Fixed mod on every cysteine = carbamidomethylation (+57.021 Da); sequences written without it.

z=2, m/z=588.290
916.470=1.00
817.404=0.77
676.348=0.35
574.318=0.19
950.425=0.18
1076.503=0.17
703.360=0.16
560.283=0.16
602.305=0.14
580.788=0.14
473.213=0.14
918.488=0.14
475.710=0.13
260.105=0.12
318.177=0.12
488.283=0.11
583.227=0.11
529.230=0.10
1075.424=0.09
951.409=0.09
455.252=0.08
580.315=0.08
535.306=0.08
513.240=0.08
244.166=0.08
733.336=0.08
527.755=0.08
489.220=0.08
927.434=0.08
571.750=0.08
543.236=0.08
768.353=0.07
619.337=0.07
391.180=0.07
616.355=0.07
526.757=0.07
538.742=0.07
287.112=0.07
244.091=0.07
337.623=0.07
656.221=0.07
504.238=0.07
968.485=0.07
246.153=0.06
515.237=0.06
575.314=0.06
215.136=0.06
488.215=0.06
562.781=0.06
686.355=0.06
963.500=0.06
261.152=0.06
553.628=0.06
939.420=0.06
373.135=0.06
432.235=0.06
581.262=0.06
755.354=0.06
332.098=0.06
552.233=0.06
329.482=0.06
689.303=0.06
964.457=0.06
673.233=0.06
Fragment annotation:
- b(2), 260.11
- internal NEE, 373.14
- b(4), 473.21
- y(5), 574.32
- y(6), 703.36
- y(7), 817.40
- y(8), 916.47
- y(9), 1076.50
Top hit: VCVNEEGIQK
Est. probability: 0.99
Mods: only the fixed ones; Chemical formula: C48H82N14O18S; Calculated mass: 1174.5652 Da; Share of listed intensity explained: 35%; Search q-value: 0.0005; Species: Homo sapiens; Measured neutral mass: 1174.565 Da

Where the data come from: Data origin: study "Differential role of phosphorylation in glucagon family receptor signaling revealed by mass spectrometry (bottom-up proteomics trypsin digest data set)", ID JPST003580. Taxonomy: Homo sapiens. Conditions of this sample: strain: FreeStyle 293-F; material: cells; treatment: biotinylated GCGR agonist; dose: 1 µM; time: 10 min. Digest: trypsin.